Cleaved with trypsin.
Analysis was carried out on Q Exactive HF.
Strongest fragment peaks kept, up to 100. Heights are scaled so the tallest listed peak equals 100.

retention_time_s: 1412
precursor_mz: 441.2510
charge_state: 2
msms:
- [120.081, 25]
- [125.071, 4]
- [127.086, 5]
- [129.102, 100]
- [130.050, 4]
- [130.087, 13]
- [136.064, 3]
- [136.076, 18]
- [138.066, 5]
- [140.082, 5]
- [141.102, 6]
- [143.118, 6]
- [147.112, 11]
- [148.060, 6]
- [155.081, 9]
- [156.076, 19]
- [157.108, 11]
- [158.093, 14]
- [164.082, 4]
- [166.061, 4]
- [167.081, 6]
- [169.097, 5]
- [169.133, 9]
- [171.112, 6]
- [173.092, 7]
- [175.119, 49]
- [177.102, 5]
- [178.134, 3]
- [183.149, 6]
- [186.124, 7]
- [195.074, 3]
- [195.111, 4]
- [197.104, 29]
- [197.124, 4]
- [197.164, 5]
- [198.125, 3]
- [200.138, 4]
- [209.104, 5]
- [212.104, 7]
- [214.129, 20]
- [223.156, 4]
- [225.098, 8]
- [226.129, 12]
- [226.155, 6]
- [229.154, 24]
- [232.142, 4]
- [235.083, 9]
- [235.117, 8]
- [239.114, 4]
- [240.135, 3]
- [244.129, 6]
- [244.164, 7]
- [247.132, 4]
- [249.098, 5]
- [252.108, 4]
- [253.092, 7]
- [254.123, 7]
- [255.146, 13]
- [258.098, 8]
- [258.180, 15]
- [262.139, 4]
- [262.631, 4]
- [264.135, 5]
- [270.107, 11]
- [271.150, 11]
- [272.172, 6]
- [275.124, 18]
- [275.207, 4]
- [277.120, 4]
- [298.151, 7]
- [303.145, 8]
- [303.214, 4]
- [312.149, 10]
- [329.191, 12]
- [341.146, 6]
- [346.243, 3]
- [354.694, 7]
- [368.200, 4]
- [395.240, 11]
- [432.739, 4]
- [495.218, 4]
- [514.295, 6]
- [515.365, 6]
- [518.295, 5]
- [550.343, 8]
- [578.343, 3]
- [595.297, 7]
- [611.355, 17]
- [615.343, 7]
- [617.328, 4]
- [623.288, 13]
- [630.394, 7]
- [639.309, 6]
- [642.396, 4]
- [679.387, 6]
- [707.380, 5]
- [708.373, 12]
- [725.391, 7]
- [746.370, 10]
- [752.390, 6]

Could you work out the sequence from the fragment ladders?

Precursor record: m/z 441.2510 | charge 2+ | neutral mass 880.487 Da.

y-ion ladder, read starting at the C-terminus, from H2O plus a proton (19.018):
y1 175.119: +156.101 = R
y 514.295: +339.176 = an unresolved gap
y 611.355: +97.060 = P
y 725.391: +114.036 = N
Whole peptide (MH+) minus the last y ion: 156.10 = R

b ions, from the N-terminus, starting at a proton (1.007):
b2 271.150: +270.143 = a gap that could be N + R
b3 368.200: +97.050 = P
b5 578.343: +210.143 = a gap that could be L/I + P
b6 707.380: +129.037 = E
Step from the last b ion to MH+ less water: 156.10 = R

That gives RNP(210.143 Da)ER; these steps do not settle the rest.

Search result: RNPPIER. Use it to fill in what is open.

The gap of 210.143 is PI, calculated 210.137.
Total: 880.488 Da calculated, 880.487 Da from the precursor.

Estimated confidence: very likely
Peak annotations:
y1 175.119
y4 514.295
y5 611.355
y6 725.391
b2 271.150
b3 368.200
b5 578.343
b6 707.380
y1-H2O 157.108
y1-NH3 158.093
y6-NH3 708.373
y6-NH3^2 354.694
b2-NH3 254.123
a5 550.343
a6 679.387
parent-NH3^2 432.739